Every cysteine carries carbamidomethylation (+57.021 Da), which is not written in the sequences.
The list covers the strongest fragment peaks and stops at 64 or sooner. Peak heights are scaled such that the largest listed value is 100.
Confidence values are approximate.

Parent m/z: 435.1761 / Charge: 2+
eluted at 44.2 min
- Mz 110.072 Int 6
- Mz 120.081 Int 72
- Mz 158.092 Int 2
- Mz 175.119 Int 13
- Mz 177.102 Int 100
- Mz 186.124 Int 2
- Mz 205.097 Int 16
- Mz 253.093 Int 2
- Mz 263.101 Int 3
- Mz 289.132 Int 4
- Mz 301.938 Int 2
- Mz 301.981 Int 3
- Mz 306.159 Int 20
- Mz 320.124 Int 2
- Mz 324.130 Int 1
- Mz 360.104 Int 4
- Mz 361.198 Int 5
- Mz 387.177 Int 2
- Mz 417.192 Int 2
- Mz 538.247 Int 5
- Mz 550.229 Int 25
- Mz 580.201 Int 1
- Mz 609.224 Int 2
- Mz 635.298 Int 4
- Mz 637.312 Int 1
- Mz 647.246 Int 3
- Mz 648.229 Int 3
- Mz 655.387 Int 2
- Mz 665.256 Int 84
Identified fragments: y1 +R 175.119, y2 +M 306.159, y4 +DE 550.229, y5 +D 665.256, b2 +GF 205.097, b3 +D 320.124, y1-NH3 158.092, y2-NH3 289.132, y3-H2O 417.192, y5-H2O 647.246, y5-NH3 648.229, y5-H2O(2+) 324.130, a2 177.102, int. FD 263.101, int. DDE 360.104, F immonium 120.081
Putative IDs:
  GFDDEMR (95%)
Modifications: none; Monoisotopic mass: 868.3385 Da; Error: -1.0 ppm; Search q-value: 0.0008; Order taken from the database: G1-F2, D4-E5

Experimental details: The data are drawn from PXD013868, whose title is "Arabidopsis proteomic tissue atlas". This sample is of Arabidopsis thaliana origin. Atlas of the proteome and phosphoproteome of 30 tissues of Arabidopsis thaliana Col-0, with protein complex profiling by size-exclusion chromatography in leaf, flower and root, and a seed protein chase experiment with cycloheximide or MG132 over 8 to 24 h. Each sample was deeply fractionated offline, so runs are fractions of samples. Sample conditions: strain: Columbia-0; genotype: wild type. Proteolytic enzyme: trypsin. Instrument: Q Exactive HF; fragmentation: HCD.